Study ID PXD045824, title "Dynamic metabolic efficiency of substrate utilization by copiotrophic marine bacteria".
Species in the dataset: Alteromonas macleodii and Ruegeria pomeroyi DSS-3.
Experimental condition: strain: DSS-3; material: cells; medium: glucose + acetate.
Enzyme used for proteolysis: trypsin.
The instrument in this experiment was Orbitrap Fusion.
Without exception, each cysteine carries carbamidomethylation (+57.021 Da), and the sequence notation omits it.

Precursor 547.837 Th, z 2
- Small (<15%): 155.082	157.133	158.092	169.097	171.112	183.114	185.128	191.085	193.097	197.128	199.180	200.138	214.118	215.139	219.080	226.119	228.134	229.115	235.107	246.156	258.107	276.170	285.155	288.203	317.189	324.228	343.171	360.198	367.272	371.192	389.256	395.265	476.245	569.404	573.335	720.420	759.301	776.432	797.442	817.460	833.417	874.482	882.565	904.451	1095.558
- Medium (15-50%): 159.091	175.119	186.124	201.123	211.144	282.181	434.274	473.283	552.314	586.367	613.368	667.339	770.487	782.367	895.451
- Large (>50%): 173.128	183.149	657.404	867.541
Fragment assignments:
y1 +R 175.119
y2 +A 246.156
y3 +N 360.198
y4 +L 473.283
y5 +L 586.367
y6 +A 657.404
y7 +L 770.487
y8 +P 867.541
y8^2 434.274
b3 +AGV 228.134
y1-17 158.092
y3-17 343.171
a3 200.138
internal-PLA 282.181
internal-PLAL 395.265
Peptide call: AGVPLALLNAR
Chance of being right: 99%
Close rivals: none
Modified residues: none
Explained intensity: 38%
Bond coverage: 8 of 10
Taxon: Ruegeria pomeroyi
Neutral mass: 1093.659 Da
Order taken from the database: A1-V3
Likely interfering peptide: SLIDDYLTR, charge 2, m/z 548.29; its peaks: b2 201.123, y4 552.314, y5 667.339, y6 782.367, y7 895.451